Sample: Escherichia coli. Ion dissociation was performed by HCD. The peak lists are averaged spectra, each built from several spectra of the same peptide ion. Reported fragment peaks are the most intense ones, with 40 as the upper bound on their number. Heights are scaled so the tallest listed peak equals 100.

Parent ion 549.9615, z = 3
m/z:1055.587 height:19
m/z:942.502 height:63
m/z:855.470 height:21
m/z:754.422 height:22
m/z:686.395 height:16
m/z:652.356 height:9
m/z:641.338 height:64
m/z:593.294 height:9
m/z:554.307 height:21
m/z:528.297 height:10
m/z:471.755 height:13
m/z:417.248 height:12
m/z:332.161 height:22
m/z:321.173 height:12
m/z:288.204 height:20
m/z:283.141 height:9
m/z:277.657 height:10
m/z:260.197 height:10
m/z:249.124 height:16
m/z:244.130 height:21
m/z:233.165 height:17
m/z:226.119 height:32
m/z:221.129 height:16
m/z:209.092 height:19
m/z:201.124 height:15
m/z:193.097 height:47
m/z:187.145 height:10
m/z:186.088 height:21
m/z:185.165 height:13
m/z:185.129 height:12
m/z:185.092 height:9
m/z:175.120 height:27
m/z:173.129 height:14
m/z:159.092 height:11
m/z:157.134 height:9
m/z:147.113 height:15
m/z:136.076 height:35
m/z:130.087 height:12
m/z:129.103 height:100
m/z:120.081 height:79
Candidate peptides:
- DKTTFISTISHELR (confidence 99%)
Mods: none
Molecular formula: C72H118N20O24
Intensity explained: 58%
Bond coverage: 11 of 13
Protein's organism: Escherichia coli
Residues whose order the peaks leave open: D1-K2, T4-F5
Assigned peaks: Imm-F 120.081, int. IS-CO 173.129, y1 175.120, int. IS 201.124, int. TF-CO 221.129, b2-H2O 226.119, b2 244.130, int. TF 249.124, y4(2+) 277.657, y2 288.204, y5(2+) 321.173, y3 417.248, y8(2+) 471.755, y9(2+) 528.297, y4 554.307, b5 593.294, y5 641.338, y11(2+) 652.356, y6 754.422, y7 855.470, y8 942.502, y9 1055.587